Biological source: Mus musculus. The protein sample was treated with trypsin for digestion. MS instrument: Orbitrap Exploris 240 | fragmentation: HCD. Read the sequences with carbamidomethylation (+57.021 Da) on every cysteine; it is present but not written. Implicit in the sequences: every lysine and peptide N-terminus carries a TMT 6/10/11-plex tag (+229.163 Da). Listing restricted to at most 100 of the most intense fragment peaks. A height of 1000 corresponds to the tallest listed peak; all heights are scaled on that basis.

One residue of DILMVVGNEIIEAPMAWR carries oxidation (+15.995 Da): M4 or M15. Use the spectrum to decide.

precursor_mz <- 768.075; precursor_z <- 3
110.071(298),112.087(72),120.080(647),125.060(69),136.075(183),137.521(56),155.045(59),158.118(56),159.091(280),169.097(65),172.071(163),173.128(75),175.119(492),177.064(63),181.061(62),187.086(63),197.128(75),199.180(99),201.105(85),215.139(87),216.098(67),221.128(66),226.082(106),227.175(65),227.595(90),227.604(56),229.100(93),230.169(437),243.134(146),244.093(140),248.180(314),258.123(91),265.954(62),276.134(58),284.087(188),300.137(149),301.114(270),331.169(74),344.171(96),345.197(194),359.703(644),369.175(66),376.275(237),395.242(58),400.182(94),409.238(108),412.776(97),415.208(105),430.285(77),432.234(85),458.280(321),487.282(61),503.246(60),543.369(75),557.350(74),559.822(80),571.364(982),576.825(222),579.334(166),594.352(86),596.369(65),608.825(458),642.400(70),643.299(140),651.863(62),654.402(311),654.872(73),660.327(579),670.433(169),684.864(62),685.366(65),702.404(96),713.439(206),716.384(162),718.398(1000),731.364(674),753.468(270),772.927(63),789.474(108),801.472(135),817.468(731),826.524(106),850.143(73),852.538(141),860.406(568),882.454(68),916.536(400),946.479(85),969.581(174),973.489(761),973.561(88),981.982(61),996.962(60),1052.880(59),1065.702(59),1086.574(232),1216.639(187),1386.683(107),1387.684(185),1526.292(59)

The answer is M4, corresponding to DILM[Oxidation]VVGNEIIEAPMAWR. Looking at b4 at 718.398, b5 at 817.468 and y8 at 973.489, the match is with M4, not with M15.

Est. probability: 99%
Assignments: b4 718.398, b3 571.364, y8 973.489, b5 817.468, y6 731.364, y5 660.327, y7 860.406, y1 175.119, cleaved tag 230.169, b6 916.536, b2 458.280, b4-CH4SO 654.402, imm. W 159.091, internal-GNE 301.114, b5-CH4SO 753.468, y9 1086.574, b1 345.197, b9 1216.639, internal-GN 172.071, internal-APM 300.137, internal-EI 243.134, b6-CH4SO 852.538, y5-NH3 643.299, internal-NE 244.093, a5 789.474, y12 1386.683, internal-NE-H2O 226.082, y3-NH3 415.208, internal-IL-CO 199.180, y2-NH3 344.171, internal-VGNE 400.182, internal-PM 229.100, internal-AW 258.123, b7 973.561, internal-EI-CO 215.139, y3 432.234, internal-PM-CO 201.105, a2 430.285, a3 543.369, imm. R-NH3 112.087, internal-NE-CO 216.098, internal-IL 227.175, internal-AP 169.097